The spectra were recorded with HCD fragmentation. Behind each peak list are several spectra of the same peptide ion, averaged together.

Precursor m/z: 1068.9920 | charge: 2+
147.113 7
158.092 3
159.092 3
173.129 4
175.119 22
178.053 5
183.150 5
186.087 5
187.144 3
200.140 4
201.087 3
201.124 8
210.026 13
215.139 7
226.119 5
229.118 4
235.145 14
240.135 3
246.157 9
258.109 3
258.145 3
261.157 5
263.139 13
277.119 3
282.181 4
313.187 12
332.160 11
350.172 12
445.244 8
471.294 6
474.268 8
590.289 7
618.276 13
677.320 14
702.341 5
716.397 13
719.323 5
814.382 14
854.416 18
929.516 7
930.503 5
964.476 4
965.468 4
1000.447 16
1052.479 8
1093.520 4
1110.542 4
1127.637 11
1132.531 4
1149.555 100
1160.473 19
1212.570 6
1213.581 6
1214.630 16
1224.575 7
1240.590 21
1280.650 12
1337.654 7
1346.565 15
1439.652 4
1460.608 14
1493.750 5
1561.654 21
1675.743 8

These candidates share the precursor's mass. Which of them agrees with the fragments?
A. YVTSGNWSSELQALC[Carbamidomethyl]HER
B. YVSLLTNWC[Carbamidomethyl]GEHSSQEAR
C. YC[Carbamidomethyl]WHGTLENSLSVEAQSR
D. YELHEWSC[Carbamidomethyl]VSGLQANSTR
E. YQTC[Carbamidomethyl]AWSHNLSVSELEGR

Result: B, YVSLLTNWC[Carbamidomethyl]GEHSSQEAR.

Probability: 0.99
Peak identities:
158.09	y1-NH3
159.09	immonium W
175.12	y1
235.15	a2
246.16	y2
263.14	b2
332.16	b3-H2O
350.17	b3
445.24	b4-H2O
590.29	y5
677.32	y6
814.38	y7
1000.45	y9
1160.47	y10
1346.57	y11
1561.65	y13